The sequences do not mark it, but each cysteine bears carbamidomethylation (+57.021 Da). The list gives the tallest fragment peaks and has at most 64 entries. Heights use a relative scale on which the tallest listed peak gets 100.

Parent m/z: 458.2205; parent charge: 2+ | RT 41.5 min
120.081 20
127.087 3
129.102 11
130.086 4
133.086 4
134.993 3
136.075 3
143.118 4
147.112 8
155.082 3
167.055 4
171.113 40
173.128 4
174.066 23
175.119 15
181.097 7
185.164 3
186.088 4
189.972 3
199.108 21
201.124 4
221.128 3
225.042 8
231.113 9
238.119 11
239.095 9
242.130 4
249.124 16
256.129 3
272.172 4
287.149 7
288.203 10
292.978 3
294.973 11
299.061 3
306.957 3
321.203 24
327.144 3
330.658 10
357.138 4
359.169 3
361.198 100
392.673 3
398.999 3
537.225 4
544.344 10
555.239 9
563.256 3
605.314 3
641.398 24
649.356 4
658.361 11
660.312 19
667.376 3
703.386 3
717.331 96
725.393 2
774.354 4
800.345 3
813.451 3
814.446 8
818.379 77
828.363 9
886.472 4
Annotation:
ion	m/z
y1 +R	175.12
y2 +W	361.20
y4 +SD	563.26
y5 +P	660.31
y5^2+	330.66
y6 +G	717.33
y6^2+	359.17
y7 +T	818.38
b2 +PT	199.11
b3 +G	256.13
b6 +PSD	555.24
b2-H2O	181.10
b3-H2O	238.12
b6-H2O	537.23
a2	171.11
GP-CO internal	127.09
GP internal	155.08
GPSD internal	357.14
Proposed sequence: PTGPSDWR [99%]
Formula: C40H58N12O13; Calculated monoisotopic mass: 914.4246 Da; Precursor error: +2.0 ppm; Source protein: Bifunctional polynucleotide phosphatase/kinase (PNKP, Q96T60); Location: 186-193; Precursor neutral mass: 914.426 Da; Residues whose order the peaks leave open: S5-D6

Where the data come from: The sample under study is from Homo sapiens. Fragment ions were generated by HCD.